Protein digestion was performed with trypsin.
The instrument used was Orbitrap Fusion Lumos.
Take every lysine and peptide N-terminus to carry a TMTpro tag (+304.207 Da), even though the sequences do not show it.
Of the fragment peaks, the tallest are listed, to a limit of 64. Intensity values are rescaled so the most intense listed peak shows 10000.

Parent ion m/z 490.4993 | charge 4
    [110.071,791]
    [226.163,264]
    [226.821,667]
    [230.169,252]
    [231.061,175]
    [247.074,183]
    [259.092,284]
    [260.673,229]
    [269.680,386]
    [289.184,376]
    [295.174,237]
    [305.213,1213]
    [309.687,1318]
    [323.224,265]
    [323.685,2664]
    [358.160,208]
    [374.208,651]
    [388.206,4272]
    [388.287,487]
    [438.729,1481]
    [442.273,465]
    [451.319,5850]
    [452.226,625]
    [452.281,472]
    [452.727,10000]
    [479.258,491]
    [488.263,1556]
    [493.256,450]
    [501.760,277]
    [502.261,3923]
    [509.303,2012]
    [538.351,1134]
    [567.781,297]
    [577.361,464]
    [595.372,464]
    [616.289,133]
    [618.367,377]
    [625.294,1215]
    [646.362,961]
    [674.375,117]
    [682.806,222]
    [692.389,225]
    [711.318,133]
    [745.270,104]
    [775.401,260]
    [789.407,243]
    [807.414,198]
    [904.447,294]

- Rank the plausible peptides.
  1) FGHEEVMDDGSK - almost certain, 99%

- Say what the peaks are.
  452.727 b5^2; 451.319 y1; 388.206 b4^2; 502.261 b6^2; 323.685 b3^2; 509.303 b2; 625.294 b8^2; 305.213 tag ion; 538.351 y2; 646.362 b3; 110.071 imm. H; 452.281 b1; 595.372 y3; 577.361 y3-H2O; 493.256 b6-H2O^2; 269.680 y2^2; 618.367 a3; 289.184 y3-H2O^2; 567.781 b7^2; 904.447 b5; 259.092 int(EE); 226.163 y1^2; 775.401 b4; 260.673 y2-H2O^2; 692.389 y4-H2O; 682.806 b9^2; 358.160 int(EEV); 807.414 y5-H2O; 247.074 int(MD); 231.061 int(DD); 711.318 b10^2; 616.289 b8-H2O^2

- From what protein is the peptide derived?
  Cytochrome c oxidase subunit 2 (ctaC, Q6MR15), residues 256 to 267.

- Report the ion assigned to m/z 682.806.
  It is b9^2 at m/z 682.806: the first 9 residues (FGHEEVMDD), charge 2+.

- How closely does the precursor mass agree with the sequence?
  The deviation from the calculated m/z of 490.4998 is -1.0 ppm.

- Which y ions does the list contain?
  y1, y2 and y3.